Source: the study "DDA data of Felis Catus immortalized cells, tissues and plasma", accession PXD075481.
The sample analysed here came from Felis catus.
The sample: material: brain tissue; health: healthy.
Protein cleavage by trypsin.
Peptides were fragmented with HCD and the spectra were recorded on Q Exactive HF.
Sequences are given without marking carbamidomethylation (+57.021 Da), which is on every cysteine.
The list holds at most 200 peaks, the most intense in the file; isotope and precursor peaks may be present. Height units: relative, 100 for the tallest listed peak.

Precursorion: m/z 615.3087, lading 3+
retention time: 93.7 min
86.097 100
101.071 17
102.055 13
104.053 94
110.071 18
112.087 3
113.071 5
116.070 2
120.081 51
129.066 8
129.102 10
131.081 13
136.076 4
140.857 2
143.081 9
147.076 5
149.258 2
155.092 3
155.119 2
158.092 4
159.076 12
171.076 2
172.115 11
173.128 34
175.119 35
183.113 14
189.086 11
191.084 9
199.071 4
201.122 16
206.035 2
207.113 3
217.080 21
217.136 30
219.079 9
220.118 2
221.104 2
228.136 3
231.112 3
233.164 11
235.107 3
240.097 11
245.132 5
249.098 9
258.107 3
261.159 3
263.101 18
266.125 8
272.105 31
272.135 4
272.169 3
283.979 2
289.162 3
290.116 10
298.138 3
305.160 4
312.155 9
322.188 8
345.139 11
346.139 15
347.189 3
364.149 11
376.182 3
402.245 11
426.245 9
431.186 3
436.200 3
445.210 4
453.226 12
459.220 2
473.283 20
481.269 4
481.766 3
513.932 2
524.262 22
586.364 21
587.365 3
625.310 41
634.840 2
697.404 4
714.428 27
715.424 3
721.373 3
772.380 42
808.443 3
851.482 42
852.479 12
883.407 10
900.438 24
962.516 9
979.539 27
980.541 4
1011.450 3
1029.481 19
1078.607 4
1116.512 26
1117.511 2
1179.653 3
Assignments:
- y1 +R, 175.119
- y2 +N, 289.162
- y3 +L, 402.245
- y4 +A, 473.283
- y5 +L, 586.364
- y6 +Q, 714.428
- y7 +H, 851.482
- y7²⁺, 426.245
- y8 +Q, 979.539
- y9 +V, 1078.607
- y10 +T, 1179.653
- y12²⁺ +FD, 721.373
- b2 +AS, 159.076
- b3 +M, 290.116
- y1-NH3, 158.092
- y2-NH3, 272.135
- y6-NH3, 697.404
- y8-NH3, 962.516
- b3-H2O, 272.105
- a2, 131.081
- internal TV-CO, 173.128
- internal TV-H2O, 183.113
- internal DT-CO, 189.086
- internal SM-CO, 191.084
- internal DT-H2O, 199.071
- internal TV, 201.122
- internal DT, 217.080
- internal ML-CO, 217.136
- internal SM, 219.079
- internal VQ, 228.136
- internal LF-CO, 233.164
- internal FD-CO, 235.107
- internal ML, 245.132
- internal LF, 261.159
- internal FD, 263.101
- internal QH, 266.125
- internal FDT-H2O, 346.139
- internal FDT, 364.149
- immonium L/I, 86.097
- immonium Q, 101.071
- immonium M, 104.053
- immonium H, 110.071
- immonium R-NH3, 112.087
- immonium F, 120.081
- y5 13C, 587.365
- y7 13C, 852.479
- y8 13C, 980.541
Proposed peptide: ASMLFDTVQHQLALNR
Assignment confidence: 0.90
Alternatives: n/a
Modified residues: none
Mass error: -19.9 ppm
Intensity explained: 68%
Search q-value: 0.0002
Protein's organism: Felis catus
Measured neutral mass: 1842.904 Da